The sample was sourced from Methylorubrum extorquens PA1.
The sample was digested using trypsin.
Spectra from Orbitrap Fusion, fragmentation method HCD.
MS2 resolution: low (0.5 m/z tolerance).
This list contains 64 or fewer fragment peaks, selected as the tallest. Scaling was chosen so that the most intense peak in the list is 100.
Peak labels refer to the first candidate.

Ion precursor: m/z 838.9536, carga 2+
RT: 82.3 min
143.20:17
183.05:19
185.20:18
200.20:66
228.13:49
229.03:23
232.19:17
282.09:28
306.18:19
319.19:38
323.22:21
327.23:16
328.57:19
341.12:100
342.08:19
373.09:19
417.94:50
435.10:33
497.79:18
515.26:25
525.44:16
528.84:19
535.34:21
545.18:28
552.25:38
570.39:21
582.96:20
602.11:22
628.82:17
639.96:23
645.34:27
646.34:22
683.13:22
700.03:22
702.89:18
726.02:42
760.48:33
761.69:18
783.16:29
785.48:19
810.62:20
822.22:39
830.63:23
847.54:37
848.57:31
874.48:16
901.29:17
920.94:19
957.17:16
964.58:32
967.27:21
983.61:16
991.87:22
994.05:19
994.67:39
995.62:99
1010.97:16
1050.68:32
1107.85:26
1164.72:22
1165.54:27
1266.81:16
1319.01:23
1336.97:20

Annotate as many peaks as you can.
200.20 → a2
228.13 → b2
232.19 → y2
319.19 → y3
323.22 → b3-H2O
341.12 → b3
497.79 → y9(2+)
552.25 → b6-H2O
570.39 → b6
582.96 → y11(2+)
645.34 → y6
760.48 → y7
847.54 → y8
994.67 → y9
1107.85 → y10
1164.72 → y11
1336.97 → y13

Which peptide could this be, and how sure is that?
NLLATGLFSDVQVSGR (prob. 0.99)

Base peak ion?
m/z 341.12 is due to b3, that is, the first 3 residues (NLL), charge 1+.

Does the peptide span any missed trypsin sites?
There are none.